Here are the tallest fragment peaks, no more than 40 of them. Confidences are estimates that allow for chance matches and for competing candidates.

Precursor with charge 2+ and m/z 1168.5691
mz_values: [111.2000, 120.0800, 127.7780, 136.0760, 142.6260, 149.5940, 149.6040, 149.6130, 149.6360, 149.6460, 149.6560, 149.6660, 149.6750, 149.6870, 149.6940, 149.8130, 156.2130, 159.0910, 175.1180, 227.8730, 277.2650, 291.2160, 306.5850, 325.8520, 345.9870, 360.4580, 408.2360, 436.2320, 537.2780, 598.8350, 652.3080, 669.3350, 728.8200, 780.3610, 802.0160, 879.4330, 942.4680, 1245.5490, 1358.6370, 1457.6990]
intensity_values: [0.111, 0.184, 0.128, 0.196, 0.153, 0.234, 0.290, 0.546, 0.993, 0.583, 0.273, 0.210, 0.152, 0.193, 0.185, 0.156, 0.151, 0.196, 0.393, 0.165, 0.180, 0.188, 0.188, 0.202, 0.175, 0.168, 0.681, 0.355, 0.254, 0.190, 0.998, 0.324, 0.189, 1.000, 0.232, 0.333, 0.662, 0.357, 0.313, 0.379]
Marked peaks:
175.12	y1
942.47	y8
1245.55	y11
1358.64	y12
1457.70	y13
436.23	b3
537.28	b4
652.31	b5
780.36	b6
879.43	b7
408.24	a3
120.08	imm F
136.08	imm Y
Peptide: [iTRAQ4plex]-AGYTDQVVIGMDVAASEFYR, probability 90%
Error: -1.7 ppm; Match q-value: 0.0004; From protein: Alpha-enolase (Eno1, P17182); Protein's organism: Mus musculus; Precursor neutral mass: 2335.124 Da

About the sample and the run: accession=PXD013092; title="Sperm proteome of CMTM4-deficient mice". Organism of origin: Mus musculus. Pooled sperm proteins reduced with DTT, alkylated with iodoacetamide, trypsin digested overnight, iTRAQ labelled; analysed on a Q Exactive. Sample details: material: sperm; itraq mix: Cmtm4 knockout and wild type. Proteins were cut into peptides with trypsin. The instrument in this experiment was Q Exactive.